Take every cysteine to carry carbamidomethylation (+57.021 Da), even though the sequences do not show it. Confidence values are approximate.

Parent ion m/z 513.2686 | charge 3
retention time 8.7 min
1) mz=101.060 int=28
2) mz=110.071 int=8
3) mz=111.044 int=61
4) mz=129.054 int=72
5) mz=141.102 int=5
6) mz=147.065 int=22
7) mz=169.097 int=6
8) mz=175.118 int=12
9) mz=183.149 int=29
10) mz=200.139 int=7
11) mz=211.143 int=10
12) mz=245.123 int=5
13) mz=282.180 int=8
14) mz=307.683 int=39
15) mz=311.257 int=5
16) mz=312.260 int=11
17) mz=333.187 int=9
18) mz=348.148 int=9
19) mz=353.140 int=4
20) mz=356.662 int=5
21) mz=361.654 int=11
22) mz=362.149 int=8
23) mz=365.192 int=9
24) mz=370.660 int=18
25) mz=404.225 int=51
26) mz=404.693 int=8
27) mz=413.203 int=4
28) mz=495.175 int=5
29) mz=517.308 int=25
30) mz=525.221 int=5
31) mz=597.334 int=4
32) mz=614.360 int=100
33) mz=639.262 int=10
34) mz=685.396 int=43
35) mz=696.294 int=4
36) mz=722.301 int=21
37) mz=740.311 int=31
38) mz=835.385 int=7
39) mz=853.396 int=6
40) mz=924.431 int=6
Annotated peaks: 110.07 H immonium | 141.10 int(AP-CO) | 169.10 int(AP) | 175.12 y(1) | 183.15 int(PI-CO) | 200.14 a(2) | 211.14 int(PI) | 245.12 y(2)-NH3 | 282.18 int(IAP) | 307.68 y(6)²⁺ | 333.19 y(3) | 361.65 b(6)-H2O²⁺ | 362.15 b(6)-NH3²⁺ | 365.19 b(3) | 370.66 b(6)²⁺ | 404.23 y(4) | 517.31 y(5) | 525.22 b(4) | 597.33 y(6)-NH3 | 614.36 y(6) | 639.26 b(5) | 685.40 y(7) | 722.30 b(6)-H2O | 740.31 b(6) | 835.39 b(7)-H2O | 853.40 b(7) | 924.43 b(8)
Sequence: NIHCNTIAPIAASR (99%)
Molecular formula: C64H108N22O20S; Calculated mass: 1536.7831 Da; Mass error: +0.6 ppm; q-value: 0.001; Taxon: Dictyostelium discoideum; Precursor neutral mass: 1536.784 Da

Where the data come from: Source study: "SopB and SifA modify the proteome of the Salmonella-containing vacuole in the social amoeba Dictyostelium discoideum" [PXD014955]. Organisms in this study: Dictyostelium discoideum and Salmonella enterica subsp. enterica serovar Typhimurium str. 14028S. Experimental condition: fraction: gel slice 6. Proteolysis was carried out with trypsin. The instrument was Q Exactive, and the fragmentation method was HCD.